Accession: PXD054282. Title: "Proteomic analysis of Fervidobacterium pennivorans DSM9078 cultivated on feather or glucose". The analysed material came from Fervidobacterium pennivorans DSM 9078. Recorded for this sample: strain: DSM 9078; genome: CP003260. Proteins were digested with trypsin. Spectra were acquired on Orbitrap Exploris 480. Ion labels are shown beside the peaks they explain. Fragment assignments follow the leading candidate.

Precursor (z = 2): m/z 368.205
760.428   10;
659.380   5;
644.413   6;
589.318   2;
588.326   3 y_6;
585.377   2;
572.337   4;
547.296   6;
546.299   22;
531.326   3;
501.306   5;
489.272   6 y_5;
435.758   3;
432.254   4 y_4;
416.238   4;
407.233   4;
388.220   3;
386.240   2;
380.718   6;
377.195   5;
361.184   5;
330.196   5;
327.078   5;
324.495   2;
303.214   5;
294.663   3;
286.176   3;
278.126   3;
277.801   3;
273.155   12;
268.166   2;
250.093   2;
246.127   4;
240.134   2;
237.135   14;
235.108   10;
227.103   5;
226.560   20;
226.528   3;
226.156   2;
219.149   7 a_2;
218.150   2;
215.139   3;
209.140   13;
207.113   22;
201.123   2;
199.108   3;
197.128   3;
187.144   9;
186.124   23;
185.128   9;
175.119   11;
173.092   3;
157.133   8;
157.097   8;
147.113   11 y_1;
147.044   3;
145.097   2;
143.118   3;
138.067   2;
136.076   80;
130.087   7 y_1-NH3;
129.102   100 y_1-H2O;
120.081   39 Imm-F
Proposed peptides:
#1 FVGVGEK 90%
Elemental formula: C34H54N8O10; Calculated mass: 734.3963 Da; Explained intensity: 30%; Bonds covered: 4 of 6; From protein: Signal recognition particle protein (ffh, H9UBY9); Taxon: Fervidobacterium pennivorans; Residues the ladder does not order: V4-E6
Further peaks fit a co-eluting peptide: GVIATIGKGER, 3+, precursor 367.55. Ions: b_2 157.097, y_1 175.119, y_3 361.184, y_5 546.299, y_6 659.380, y_7 760.428